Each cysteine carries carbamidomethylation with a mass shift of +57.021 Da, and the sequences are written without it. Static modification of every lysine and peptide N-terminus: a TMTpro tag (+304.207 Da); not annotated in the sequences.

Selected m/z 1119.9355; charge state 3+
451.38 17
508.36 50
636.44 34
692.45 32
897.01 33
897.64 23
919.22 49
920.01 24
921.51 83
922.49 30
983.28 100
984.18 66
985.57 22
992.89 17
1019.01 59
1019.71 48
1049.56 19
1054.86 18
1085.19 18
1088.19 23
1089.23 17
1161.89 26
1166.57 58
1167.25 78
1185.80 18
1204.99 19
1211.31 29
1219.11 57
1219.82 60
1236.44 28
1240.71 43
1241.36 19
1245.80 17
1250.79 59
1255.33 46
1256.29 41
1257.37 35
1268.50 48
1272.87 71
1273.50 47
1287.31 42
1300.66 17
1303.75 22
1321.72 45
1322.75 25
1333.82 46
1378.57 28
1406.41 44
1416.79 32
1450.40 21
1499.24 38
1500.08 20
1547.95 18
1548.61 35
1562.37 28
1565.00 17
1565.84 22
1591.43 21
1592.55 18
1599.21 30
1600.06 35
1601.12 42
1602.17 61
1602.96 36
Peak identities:
692.45 → y6+
921.51 → y9+ +GGD
1250.79 → y12+ +TLD
1321.72 → y13+ +A
1565.84 → y15+ +EN[Deamidated]
1236.44 → y20++
985.57 → b6+
1245.80 → b8+ +EM
897.01 → b10++ +KD
1019.01 → b12++ +EN[Deamidated]
1054.86 → b13++ +A
1161.89 → b15++ +TL
1219.11 → b16++ +D
1333.82 → b19++ +GGD
922.49 → y9+ isotope
1322.75 → y13+ isotope
Peptide: LQLNIVEMKDEN[Deamidated]ATLDGGDVLFTGR
Assignment confidence: 0.85
Mods: deamidation on N12
Formula: C134[13C]14H243N33[15N]4O48S
Error: +1.9 ppm
Matched intensity: 26%
Bonds covered: 9 of 24
Species: Homo sapiens
Neutral mass: 3356.785 Da
Order not shown by the fragments: L1-I5, E7-M8, K9-D10, E11-N12, T14-L15, G17-D19, V20-R25

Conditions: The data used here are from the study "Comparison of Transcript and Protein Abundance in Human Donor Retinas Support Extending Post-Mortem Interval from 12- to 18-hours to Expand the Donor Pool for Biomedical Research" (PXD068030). The origin of the sample is Homo sapiens. The sample: material: retina (macular punch inferior to fovea); mixed in multiplex: post-mortem interval 12 h and 18 h, 7 donors; fraction: high pH fraction 29% acetonitrile. Digestion of the proteins employed trypsin. Setup: Orbitrap Eclipse, CID. Fragment tolerance: 0.5 m/z.